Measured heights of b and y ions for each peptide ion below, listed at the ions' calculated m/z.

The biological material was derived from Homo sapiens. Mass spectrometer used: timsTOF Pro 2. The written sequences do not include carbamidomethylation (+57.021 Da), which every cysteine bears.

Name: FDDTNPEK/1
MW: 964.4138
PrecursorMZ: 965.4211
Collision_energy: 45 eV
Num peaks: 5
373.208 99 y_3
487.251 23 y_4
588.299 80 y_5
593.220 100 b_5
703.326 46 y_6

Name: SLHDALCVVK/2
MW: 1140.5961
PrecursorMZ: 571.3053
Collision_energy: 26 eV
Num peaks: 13
246.181 65 y_2
338.182 34 b_3
453.209 82 b_4
505.280 46 y_4
524.246 51 b_5
618.364 100 y_5
637.330 51 b_6
689.401 20 y_6
797.361 66 b_7
804.428 51 y_7
896.429 40 b_8
941.487 32 y_8
995.498 71 b_9

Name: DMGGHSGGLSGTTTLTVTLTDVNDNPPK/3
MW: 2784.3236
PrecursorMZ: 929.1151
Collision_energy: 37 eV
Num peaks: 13
228.134 34 y_4 2+
529.222 100 b_12 2+
570.288 34 y_5
684.331 29 y_6
899.368 79 b_10
987.505 89 y_19 2+
1051.507 52 b_22 2+
1072.558 22 y_21 2+
1108.529 61 b_23 2+
1166.042 36 b_24 2+
1213.114 41 y_24 2+
1223.064 32 b_25 2+
1271.590 66 b_26 2+

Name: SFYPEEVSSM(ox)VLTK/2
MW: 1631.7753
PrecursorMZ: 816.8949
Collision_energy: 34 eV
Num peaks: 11
398.171 86 b_3
607.348 50 y_5
624.266 79 b_5
781.412 80 y_7
852.377 45 b_7
880.481 97 y_8
939.409 64 b_8
1009.523 62 y_9
1138.566 40 y_10
1235.619 100 y_11
1385.629 37 b_12

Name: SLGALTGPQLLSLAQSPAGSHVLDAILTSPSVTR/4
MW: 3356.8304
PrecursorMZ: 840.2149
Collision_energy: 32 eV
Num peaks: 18
280.164 70 y_5 2+
442.266 24 b_5
462.267 100 y_4
559.320 50 y_5
600.335 27 b_7
646.352 19 y_6
747.400 18 y_7
825.446 27 b_9
860.484 28 y_8
862.471 57 y_17 2+
910.997 49 y_18 2+
938.531 25 b_10
954.513 34 y_19 2+
1018.542 71 y_20 2+
1054.061 24 y_21 2+
1110.603 49 y_22 2+
1154.119 27 y_23 2+
1193.142 44 b_25 2+

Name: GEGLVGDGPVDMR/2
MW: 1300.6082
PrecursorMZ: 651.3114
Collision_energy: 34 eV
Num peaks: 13
244.093 66 b_3
306.159 73 y_2
357.177 36 b_4
456.245 61 b_5
513.267 66 b_6
617.308 53 y_5
674.329 78 y_6
782.368 41 b_9
789.356 92 y_7
846.377 100 y_8
945.446 56 y_9
1115.551 55 y_11
1244.594 34 y_12